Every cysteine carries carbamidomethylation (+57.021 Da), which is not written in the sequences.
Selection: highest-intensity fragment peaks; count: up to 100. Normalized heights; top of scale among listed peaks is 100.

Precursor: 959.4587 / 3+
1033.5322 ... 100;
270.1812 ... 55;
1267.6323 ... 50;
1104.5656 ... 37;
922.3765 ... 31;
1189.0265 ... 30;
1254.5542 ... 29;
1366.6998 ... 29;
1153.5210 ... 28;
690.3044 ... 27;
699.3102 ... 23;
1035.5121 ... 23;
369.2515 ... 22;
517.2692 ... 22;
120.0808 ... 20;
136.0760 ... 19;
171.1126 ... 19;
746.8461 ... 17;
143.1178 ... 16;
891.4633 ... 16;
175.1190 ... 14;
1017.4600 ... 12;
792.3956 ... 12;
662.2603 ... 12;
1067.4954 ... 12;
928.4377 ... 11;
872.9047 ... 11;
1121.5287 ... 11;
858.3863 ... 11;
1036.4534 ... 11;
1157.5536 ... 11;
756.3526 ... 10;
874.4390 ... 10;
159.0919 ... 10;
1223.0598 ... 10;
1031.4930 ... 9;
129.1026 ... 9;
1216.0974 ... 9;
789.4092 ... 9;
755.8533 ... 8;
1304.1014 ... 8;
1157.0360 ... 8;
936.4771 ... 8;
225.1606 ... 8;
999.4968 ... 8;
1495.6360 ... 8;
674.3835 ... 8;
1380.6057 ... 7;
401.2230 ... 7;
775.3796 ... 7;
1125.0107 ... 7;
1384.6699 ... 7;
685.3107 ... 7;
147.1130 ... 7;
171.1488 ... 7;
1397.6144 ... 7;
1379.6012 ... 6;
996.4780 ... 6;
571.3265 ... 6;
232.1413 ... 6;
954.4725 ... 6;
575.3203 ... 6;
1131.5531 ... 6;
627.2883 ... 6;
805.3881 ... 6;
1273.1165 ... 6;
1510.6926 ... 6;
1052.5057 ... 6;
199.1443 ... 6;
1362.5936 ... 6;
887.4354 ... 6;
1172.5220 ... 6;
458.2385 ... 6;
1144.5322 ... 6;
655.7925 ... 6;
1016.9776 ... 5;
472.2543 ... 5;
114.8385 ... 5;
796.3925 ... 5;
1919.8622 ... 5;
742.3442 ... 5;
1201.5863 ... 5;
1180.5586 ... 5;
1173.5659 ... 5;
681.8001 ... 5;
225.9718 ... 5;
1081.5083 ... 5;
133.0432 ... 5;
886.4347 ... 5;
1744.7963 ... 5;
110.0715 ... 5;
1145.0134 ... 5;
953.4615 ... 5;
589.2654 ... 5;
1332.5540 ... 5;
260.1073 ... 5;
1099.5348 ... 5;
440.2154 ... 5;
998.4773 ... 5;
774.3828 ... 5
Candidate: QHQGLDIVCSDGSIVYAPFDVTLEGR (0.90)
PTMs: only the fixed ones
Calculated monoisotopic mass: 2875.3811 Da
Error: -9.3 ppm
Fragment ions: H immonium 110.0715 | F immonium 120.0808 | C(cam) immonium 133.0432 | Y immonium 136.0760 | int. GL-CO 143.1178 | int. GL 171.1126 | y(1) 175.1190 | y(2) 232.1413 | int. VC 260.1073 | y(9)^2+ 517.2692 | y(5) 575.3203 | b(11)^2+ 627.2883 | b(12)^2+ 655.7925 | y(6) 674.3835 | b(13)-H2O^2+ 690.3044 | b(13)^2+ 699.3102 | b(14)-H2O^2+ 746.8461 | b(14)^2+ 755.8533 | b(14)^2+ isotope 756.3526 | b(7)-H2O 774.3828 | b(7)-NH3 775.3796 | y(7) 789.4092 | b(7) 792.3956 | b(15)^2+ 805.3881 | b(8)-NH3 874.4390 | b(8) 891.4633 | y(8) 936.4771 | prec-H2O^3+ 953.4615 | y(9) 1033.5322 | y(20)^2+ 1099.5348 | y(10) 1104.5656 | y(11) 1267.6323 | y(12) 1366.6998 | b(13)-H2O 1379.6012 | b(13)-H2O isotope 1380.6057 | b(13) 1397.6144 | b(14) 1510.6926

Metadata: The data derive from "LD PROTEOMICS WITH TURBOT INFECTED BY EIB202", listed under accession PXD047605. The sample analysed here came from Scophthalmus maximus. Experimental condition: material: liver lipid droplets; time: 48 hours post-injection; treatment: PBS injection (control). Enzymatic digestion was performed using trypsin. Instrument: Q Exactive HF; fragmentation: HCD.